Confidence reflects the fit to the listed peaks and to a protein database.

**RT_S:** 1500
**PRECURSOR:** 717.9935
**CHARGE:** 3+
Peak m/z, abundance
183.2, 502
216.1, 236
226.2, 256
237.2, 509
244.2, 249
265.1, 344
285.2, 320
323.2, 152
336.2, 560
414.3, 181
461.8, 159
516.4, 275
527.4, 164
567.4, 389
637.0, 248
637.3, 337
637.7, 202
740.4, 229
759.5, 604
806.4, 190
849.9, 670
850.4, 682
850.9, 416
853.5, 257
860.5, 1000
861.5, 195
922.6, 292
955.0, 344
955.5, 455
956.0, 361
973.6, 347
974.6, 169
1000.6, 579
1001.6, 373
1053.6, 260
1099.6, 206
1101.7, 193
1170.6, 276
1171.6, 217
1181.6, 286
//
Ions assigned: 285.2 y2 +HE; 414.3 y3 +E; 527.4 y4 +I; 806.4 y14²⁺; 849.9 y15²⁺ +S; 955.0 y17²⁺ +PI; 637.3 y17³⁺; 244.2 b2 +EN; 226.2 b2-H2O; 323.2 b3-H2O; 216.1 a2; 567.4 b11-H2O²⁺ or y15³⁺
Top candidate: ENPISSAISHDNC(+57.02)TVIEHE
Confidence in the match: good, 90%
Modified residues: carbamidomethylation on C13 | Calculated monoisotopic mass: 2150.9539 Da | Precursor error: +2.2 ppm | Cleavages seen: 6 of 18 | Protein's organism: Nitrosopumilus maritimus | Order not fixed by the main ion series: E1-N2, P3-I4, S6-V15, H18-E19

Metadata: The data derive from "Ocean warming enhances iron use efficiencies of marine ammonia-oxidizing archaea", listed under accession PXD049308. The material is from Nitrosopumilus maritimus SCM1. Recorded for this sample: strain: SCM1; material: whole cells; medium: trace metal clean medium with 1 mM ammonia. Digestion enzyme: trypsin. Recorded on Orbitrap Fusion. Fragment tolerance: 0.5 m/z.